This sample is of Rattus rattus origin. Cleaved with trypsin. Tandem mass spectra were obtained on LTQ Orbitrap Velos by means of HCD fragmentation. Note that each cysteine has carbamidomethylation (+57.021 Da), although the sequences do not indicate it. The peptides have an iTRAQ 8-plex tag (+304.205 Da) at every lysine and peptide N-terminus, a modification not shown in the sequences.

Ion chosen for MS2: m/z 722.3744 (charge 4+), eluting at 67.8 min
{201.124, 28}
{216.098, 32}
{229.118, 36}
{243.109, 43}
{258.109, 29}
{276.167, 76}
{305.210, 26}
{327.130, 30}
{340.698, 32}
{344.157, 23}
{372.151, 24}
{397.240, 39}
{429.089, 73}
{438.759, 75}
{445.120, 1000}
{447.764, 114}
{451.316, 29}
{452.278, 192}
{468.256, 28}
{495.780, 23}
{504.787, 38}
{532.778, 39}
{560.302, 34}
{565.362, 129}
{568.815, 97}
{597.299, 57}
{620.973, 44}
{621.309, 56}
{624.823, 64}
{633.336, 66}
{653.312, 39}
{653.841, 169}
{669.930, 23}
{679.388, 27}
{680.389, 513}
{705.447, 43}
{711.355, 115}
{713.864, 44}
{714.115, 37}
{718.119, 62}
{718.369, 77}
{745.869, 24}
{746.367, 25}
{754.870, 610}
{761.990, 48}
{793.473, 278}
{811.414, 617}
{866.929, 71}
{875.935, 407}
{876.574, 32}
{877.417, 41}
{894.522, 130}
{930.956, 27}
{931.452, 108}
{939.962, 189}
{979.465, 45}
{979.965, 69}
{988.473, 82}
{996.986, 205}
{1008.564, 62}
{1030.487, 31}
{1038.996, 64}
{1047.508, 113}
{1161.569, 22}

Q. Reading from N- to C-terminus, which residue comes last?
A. That is arginine (R).

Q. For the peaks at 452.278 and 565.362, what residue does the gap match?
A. Delta = 113.084; match: leucine or isoleucine (L/I) (residue mass 113.084).

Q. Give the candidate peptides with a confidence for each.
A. {"FIDITNQEISDLEEIGFGRETR": "99%"}

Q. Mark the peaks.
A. 811.414 y14 2+ | 754.870 y13 2+ | 680.389 b3 | 875.935 y15 2+ | 793.473 b4 | 996.986 y17 2+ | 452.278 b1 | 939.962 y16 2+ | 653.841 y11 2+ | 894.522 b5 | 565.362 b2 | 711.355 y12 2+ | 1047.508 y18 2+ | 931.452 y16-NH3 2+ | 988.473 y17-NH3 2+ | 718.369 prec-NH3 4+ 13C | 276.167 y2 | 866.929 y15-H2O 2+ | 1038.996 y18-NH3 2+ | 718.119 prec-NH3 4+ | 1008.564 b6 | 597.299 y10 2+ | 243.109 internal NQ | 532.778 y9 2+ | 229.118 internal ID | 216.098 internal TN | 258.109 internal QE | 468.256 y8 2+ | 201.124 internal IS | 930.956 y16-H2O 2+ | 305.210 intact tag | 746.367 y13-H2O 2+ 13C | 745.869 y13-H2O 2+ | 372.151 internal NQE | 344.157 internal TNQ | 1161.569 y20 2+